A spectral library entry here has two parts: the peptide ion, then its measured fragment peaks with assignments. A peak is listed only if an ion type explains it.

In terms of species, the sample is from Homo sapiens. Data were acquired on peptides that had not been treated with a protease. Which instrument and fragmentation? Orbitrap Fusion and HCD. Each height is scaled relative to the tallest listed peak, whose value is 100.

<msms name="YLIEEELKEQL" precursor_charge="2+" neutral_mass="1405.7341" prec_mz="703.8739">
<msms>
<peak productMz="102.055" y="13.4" annotation="immonium E"/>
<peak productMz="132.102" y="9.6" annotation="y(1)+"/>
<peak productMz="136.075" y="100.0" annotation="immonium Y"/>
<peak productMz="241.082" y="12.9" annotation="internal-EE-H2O"/>
<peak productMz="242.150" y="10.4" annotation="y(2)-H2O+"/>
<peak productMz="242.187" y="9.8" annotation="internal-LK"/>
<peak productMz="243.134" y="35.1" annotation="y(2)-NH3+"/>
<peak productMz="249.160" y="88.7" annotation="a(2)+"/>
<peak productMz="259.093" y="13.4" annotation="internal-EE"/>
<peak productMz="260.161" y="8.6" annotation="y(2)+"/>
<peak productMz="277.155" y="71.4" annotation="b(2)+"/>
<peak productMz="370.125" y="7.5" annotation="internal-EEE-H2O"/>
<peak productMz="372.177" y="10.3" annotation="y(3)-NH3+"/>
<peak productMz="388.136" y="9.3" annotation="internal-EEE"/>
<peak productMz="390.239" y="7.3" annotation="b(3)+"/>
<peak productMz="501.220" y="8.7" annotation="internal-IEEE"/>
<peak productMz="517.300" y="27.7" annotation="y(4)+"/>
<peak productMz="519.283" y="7.4" annotation="b(4)+"/>
<peak productMz="565.804" y="7.1" annotation="y(9)++"/>
<peak productMz="630.385" y="13.2" annotation="y(5)+"/>
<peak productMz="638.328" y="31.0" annotation="b(10)++"/>
<peak productMz="694.871" y="18.4" annotation="precursor-H2O++"/>
<peak productMz="695.365" y="31.9" annotation="precursor-NH3++"/>
<peak productMz="759.428" y="9.0" annotation="y(6)+"/>
<peak productMz="777.367" y="7.6" annotation="b(6)+"/>
<peak productMz="871.451" y="11.6" annotation="y(7)-NH3+"/>
<peak productMz="888.472" y="21.9" annotation="y(7)+"/>
<peak productMz="890.456" y="12.9" annotation="b(7)+"/>
<peak productMz="999.504" y="15.3" annotation="y(8)-H2O+"/>
<peak productMz="1017.517" y="32.4" annotation="y(8)+"/>
<peak productMz="1130.601" y="33.7" annotation="y(9)+"/>
<peak productMz="1147.585" y="17.0" annotation="b(9)+"/>
</msms>
</msms>
P(correct): 99%

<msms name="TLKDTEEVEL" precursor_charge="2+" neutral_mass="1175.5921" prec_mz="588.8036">
<msms>
<peak productMz="84.044" y="20.9" annotation="immonium E-H2O"/>
<peak productMz="84.081" y="23.7" annotation="immonium K-NH3"/>
<peak productMz="86.096" y="50.2" annotation="immonium L/I"/>
<peak productMz="102.055" y="33.7" annotation="immonium E"/>
<peak productMz="132.102" y="49.1" annotation="y(1)+"/>
<peak productMz="187.144" y="33.8" annotation="a(2)+"/>
<peak productMz="197.128" y="30.6" annotation="b(2)-H2O+"/>
<peak productMz="201.123" y="10.6" annotation="internal-EV-CO"/>
<peak productMz="215.139" y="14.5" annotation="b(2)+"/>
<peak productMz="217.082" y="4.6" annotation="internal-DT"/>
<peak productMz="229.118" y="14.7" annotation="internal-EV"/>
<peak productMz="243.134" y="87.7" annotation="y(2)-H2O+"/>
<peak productMz="244.128" y="5.3" annotation="internal-KD"/>
<peak productMz="259.093" y="4.3" annotation="internal-EE"/>
<peak productMz="261.145" y="32.2" annotation="y(2)+"/>
<peak productMz="343.235" y="4.8" annotation="b(3)+"/>
<peak productMz="360.213" y="7.1" annotation="y(3)+"/>
<peak productMz="409.199" y="4.5" annotation="b(7)++"/>
<peak productMz="458.261" y="6.9" annotation="b(4)+"/>
<peak productMz="458.736" y="14.4" annotation="b(8)++"/>
<peak productMz="474.219" y="5.5" annotation="internal-KDTE"/>
<peak productMz="475.167" y="8.7" annotation="internal-DTEE"/>
<peak productMz="514.250" y="6.4" annotation="b(9)-H2O++"/>
<peak productMz="523.257" y="89.4" annotation="b(9)++"/>
<peak productMz="541.300" y="4.3" annotation="b(5)-H2O+"/>
<peak productMz="559.311" y="4.5" annotation="b(5)+"/>
<peak productMz="579.798" y="19.4" annotation="precursor-H2O++"/>
<peak productMz="688.352" y="16.5" annotation="b(6)+"/>
<peak productMz="799.384" y="7.1" annotation="b(7)-H2O+"/>
<peak productMz="817.394" y="59.9" annotation="b(7)+"/>
<peak productMz="898.454" y="9.5" annotation="b(8)-H2O+"/>
<peak productMz="916.464" y="100.0" annotation="b(8)+"/>
<peak productMz="962.471" y="15.4" annotation="y(8)+"/>
<peak productMz="1045.505" y="42.5" annotation="b(9)+"/>
</msms>
</msms>
P(correct): 99%

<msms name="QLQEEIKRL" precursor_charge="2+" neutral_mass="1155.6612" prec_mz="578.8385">
<msms>
<peak productMz="84.044" y="19.9" annotation="immonium E-H2O"/>
<peak productMz="84.080" y="16.4" annotation="immonium K-NH3"/>
<peak productMz="86.096" y="28.1" annotation="immonium L/I"/>
<peak productMz="101.071" y="20.3" annotation="a(1)+"/>
<peak productMz="214.155" y="31.0" annotation="a(2)+"/>
<peak productMz="224.139" y="16.4" annotation="b(2)-H2O+"/>
<peak productMz="225.123" y="7.8" annotation="b(2)-NH3+"/>
<peak productMz="242.150" y="12.3" annotation="b(2)+"/>
<peak productMz="258.109" y="7.0" annotation="internal-QE"/>
<peak productMz="288.203" y="20.4" annotation="y(2)+"/>
<peak productMz="353.182" y="15.7" annotation="b(3)-NH3+"/>
<peak productMz="416.298" y="19.2" annotation="y(3)+"/>
<peak productMz="449.756" y="11.2" annotation="y(7)-NH3++"/>
<peak productMz="513.291" y="19.2" annotation="b(8)++"/>
<peak productMz="529.383" y="17.4" annotation="y(4)+"/>
<peak productMz="569.834" y="90.4" annotation="precursor-H2O++"/>
<peak productMz="570.329" y="100.0" annotation="precursor-NH3++"/>
<peak productMz="658.426" y="24.8" annotation="y(5)+"/>
<peak productMz="769.460" y="7.6" annotation="y(6)-H2O+"/>
<peak productMz="787.468" y="42.0" annotation="y(6)+"/>
<peak productMz="898.501" y="14.1" annotation="y(7)-NH3+"/>
<peak productMz="915.528" y="58.2" annotation="y(7)+"/>
<peak productMz="1028.610" y="8.0" annotation="y(8)+"/>
</msms>
</msms>
P(correct): 99%